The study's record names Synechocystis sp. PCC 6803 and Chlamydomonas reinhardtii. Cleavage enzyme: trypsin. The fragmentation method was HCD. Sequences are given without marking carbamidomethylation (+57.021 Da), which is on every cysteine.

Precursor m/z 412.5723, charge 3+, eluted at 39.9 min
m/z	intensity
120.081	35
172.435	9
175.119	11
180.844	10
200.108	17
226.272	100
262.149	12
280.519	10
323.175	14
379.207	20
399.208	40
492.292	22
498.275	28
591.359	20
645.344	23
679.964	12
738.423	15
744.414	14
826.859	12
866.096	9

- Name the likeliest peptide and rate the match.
  - HQILVFVHSR, probability 0.99

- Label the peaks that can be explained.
  399.208 [y3] | 120.081 [F immonium] | 498.275 [y4] | 645.344 [y5] | 492.292 [b4] | 379.207 [b3] | 591.359 [b5] | 200.108 [y3 2+] | 738.423 [b6] | 744.414 [y6] | 323.175 [y5 2+] | 262.149 [y2] | 175.119 [y1]

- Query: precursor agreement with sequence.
  Taking 412.5718 as the calculated m/z, the error equals +1.3 ppm.

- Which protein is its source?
  Uncharacterized protein (CHLRE_17g744147v5, A0A2K3CS00, Chlamydomonas reinhardtii), residues 735 to 744.